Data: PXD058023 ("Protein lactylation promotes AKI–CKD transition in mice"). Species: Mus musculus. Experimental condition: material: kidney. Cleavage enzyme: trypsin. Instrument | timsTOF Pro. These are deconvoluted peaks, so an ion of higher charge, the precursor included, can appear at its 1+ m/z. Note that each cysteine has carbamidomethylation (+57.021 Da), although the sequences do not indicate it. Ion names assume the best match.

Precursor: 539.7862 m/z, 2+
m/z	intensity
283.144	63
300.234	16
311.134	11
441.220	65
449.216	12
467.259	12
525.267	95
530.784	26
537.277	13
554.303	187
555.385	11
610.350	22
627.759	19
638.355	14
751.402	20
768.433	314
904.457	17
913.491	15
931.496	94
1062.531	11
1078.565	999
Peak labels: y3 +HER (441.220), y4 +L (554.303), y5 +K[hydroxyisobutyryl] (768.433), y6 +Y (931.496), b2 +FY (311.134), b3 +K[hydroxyisobutyryl] (525.267), b4 +L (638.355), b6 +HE (904.457), y4-NH3 (537.277), y5-NH3 (751.402), y6-H2O (913.491), a2 (283.144), precursor-H2O++ (530.784), precursor (1078.565)
Candidate peptides:
1. FYK[hydroxyisobutyryl]LHER: 0.90
Calculated mass: 1077.5607 Da | Mass error: -2.7 ppm | Bonds covered: 5 of 6 | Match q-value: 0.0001 | Precursor neutral mass: 1077.558 Da | Residues the ladder does not order: H5-E6